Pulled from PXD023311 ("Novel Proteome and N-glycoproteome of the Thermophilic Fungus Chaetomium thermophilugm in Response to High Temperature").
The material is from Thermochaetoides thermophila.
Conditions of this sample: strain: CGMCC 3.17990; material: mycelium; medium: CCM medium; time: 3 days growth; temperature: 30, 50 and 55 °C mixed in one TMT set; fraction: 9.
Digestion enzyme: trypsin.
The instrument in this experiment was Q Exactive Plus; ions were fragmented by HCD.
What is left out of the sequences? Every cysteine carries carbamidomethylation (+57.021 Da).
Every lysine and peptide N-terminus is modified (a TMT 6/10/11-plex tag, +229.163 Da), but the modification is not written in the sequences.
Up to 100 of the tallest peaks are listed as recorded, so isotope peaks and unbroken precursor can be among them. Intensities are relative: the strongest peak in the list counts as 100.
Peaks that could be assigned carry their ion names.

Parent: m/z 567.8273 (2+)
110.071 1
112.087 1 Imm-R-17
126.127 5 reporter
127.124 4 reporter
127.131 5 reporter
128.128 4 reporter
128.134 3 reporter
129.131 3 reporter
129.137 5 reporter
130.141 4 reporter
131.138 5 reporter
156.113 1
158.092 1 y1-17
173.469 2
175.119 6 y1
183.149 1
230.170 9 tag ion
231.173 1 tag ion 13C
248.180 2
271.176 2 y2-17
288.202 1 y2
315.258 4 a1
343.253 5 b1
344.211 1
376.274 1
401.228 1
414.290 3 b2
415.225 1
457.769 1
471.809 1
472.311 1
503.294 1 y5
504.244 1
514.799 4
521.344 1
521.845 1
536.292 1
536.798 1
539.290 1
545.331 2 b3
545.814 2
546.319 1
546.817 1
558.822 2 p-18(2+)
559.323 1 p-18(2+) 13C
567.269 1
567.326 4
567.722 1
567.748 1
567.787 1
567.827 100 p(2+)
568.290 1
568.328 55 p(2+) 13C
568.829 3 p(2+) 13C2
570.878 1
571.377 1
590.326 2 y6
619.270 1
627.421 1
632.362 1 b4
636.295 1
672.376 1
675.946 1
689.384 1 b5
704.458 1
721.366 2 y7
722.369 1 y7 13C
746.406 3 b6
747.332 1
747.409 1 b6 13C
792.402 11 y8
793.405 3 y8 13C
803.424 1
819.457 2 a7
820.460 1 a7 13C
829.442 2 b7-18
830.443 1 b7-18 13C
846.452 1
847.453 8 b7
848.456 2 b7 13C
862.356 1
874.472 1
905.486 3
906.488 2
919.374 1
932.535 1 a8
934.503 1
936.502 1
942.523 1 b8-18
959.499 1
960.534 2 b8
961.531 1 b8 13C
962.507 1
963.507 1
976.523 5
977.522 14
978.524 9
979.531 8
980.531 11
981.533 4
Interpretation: IAMSGGTIR 0.99
Mods: only the fixed ones
Elemental formula: C45[13C]4H88N13[15N]O14S
Calculated mass: 1133.6430 Da
Mass error: -2.6 ppm
Protein's organism: Chaetomium thermophilum
Precursor neutral mass: 1133.640 Da
Order not fixed by the main ion series: none